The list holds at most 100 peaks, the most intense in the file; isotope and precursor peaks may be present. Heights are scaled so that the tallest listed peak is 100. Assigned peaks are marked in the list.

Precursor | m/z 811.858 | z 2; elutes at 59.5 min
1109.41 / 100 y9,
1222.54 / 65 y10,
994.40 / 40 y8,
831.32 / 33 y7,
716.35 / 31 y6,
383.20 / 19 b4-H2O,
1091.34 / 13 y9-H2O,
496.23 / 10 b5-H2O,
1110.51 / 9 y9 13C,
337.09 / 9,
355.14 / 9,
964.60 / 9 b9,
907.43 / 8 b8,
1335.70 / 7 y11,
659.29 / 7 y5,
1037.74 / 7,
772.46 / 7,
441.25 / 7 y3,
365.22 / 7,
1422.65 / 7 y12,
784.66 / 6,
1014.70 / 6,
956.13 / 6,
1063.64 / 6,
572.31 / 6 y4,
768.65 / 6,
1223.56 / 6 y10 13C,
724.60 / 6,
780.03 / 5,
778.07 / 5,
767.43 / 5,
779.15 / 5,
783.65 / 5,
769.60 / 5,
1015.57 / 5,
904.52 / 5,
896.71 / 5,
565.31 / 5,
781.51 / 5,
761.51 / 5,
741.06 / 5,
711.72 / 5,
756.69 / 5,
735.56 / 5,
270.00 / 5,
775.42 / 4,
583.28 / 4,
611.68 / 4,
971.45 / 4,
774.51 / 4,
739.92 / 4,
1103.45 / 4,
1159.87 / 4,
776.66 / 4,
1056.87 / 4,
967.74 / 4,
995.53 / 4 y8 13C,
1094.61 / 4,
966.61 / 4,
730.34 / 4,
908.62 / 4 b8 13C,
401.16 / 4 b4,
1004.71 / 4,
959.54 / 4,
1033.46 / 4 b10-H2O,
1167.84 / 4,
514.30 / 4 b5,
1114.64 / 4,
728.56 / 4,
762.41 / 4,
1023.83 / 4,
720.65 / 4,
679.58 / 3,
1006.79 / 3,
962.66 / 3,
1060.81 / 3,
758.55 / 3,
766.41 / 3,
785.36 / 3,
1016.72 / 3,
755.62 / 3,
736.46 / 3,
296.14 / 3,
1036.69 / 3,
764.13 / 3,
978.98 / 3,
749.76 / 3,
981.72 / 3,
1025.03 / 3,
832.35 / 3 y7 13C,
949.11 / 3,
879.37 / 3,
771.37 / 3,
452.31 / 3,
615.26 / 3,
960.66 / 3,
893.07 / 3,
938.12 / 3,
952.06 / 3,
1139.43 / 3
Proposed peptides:
1. EASILS(+27.99)YDGSMYMK (fairly high)
Modifications: formylation on S6
Theoretical neutral mass: 1621.7004 Da
Share of listed intensity explained: 55%
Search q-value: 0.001
Neutral mass: 1621.701 Da
Residues whose order the peaks leave open: E1-A2, Y12-K14

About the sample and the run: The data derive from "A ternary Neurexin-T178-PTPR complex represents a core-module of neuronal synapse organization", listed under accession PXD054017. The study covers Mus musculus and Rattus norvegicus. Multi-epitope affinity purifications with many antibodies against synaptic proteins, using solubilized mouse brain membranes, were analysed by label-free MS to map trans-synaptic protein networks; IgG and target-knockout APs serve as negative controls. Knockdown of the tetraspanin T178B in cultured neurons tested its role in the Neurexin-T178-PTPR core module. Conditions of this sample: material: brain membrane fraction; treatment: affinity purification with anti-NRX3; method: Orbitrap Elite, CID top10. enzyme=trypsin. MS2 resolution: low (0.5 m/z tolerance).